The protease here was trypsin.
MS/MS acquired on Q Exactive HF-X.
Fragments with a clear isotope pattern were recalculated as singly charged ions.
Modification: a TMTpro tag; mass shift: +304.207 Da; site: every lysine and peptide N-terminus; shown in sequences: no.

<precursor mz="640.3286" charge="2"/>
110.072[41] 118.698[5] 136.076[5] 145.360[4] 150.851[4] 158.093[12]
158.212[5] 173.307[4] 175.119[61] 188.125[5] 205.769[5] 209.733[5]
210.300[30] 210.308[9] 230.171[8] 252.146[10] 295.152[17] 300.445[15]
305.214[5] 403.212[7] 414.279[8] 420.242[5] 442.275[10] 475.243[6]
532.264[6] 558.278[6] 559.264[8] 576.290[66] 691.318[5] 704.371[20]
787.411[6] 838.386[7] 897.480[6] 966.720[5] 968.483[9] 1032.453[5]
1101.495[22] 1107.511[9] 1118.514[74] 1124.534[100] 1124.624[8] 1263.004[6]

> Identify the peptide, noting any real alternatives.
HFDTYHR
Probability correct: 98%

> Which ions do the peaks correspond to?
* 175.119 = y1 +R
* 475.243 = y3 +YH
* 576.290 = y4 +T
* 691.318 = y5 +D
* 838.386 = y6 +F
* 442.275 = b1 +H
* 704.371 = b3 +FD
* 403.212 = b4++ +T
* 968.483 = b5 +Y
* 158.093 = y1-NH3
* 295.152 = y2-NH3
* 558.278 = y4-H2O
* 559.264 = y4-NH3
* 787.411 = b4-H2O
* 414.279 = a1
* 110.072 = imm. H
* 136.076 = imm. Y
* 305.214 = cleaved tag

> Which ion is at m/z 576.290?
What appears at m/z 576.290 is y4, namely the last 4 residues (TYHR), charge 1+.

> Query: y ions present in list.
y1, y3, y4, y5 and y6.

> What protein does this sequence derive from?
Plakophilin-2 (PKP2, Q99959), residues 213 to 219.